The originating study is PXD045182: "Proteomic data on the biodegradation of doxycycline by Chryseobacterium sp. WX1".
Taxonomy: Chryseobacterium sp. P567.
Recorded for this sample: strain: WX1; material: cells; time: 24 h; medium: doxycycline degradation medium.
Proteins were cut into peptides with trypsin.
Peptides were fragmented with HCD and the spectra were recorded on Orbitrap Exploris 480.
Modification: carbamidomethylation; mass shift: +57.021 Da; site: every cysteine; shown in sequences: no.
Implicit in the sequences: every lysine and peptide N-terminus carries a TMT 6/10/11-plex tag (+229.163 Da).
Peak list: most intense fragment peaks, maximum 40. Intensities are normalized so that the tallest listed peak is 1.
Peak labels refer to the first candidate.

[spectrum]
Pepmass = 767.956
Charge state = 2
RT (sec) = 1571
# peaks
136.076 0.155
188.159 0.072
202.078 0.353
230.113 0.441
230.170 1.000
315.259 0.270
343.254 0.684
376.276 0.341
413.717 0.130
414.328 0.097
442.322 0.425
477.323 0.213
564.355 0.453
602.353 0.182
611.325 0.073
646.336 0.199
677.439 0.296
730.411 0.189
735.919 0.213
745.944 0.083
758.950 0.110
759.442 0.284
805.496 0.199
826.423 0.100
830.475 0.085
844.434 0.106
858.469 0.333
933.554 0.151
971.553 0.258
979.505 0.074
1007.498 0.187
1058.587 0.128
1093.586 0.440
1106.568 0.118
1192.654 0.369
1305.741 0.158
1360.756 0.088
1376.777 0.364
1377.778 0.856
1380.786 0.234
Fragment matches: 376.276 -> y1, 477.323 -> y2, 564.355 -> y3, 677.439 -> y4, 805.496 -> y5, 933.554 -> y6, 1093.586 -> y7, 1192.654 -> y8, 343.254 -> b1, 442.322 -> b2, 602.353 -> b3, 730.411 -> b4, 858.469 -> b5, 971.553 -> b6, 1058.587 -> b7, 315.259 -> a1, 414.328 -> a2, 830.475 -> a5, 758.950 -> p-18^2, 759.442 -> p-17^2, 230.170 -> cleaved tag
Best match: LVCQQLSTK
Certainty: high
Mods: only the fixed ones; Explained intensity: 62%; Backbone bonds with an ion: 8 of 8; Measured neutral mass: 1533.897 Da; Order not shown by the fragments: none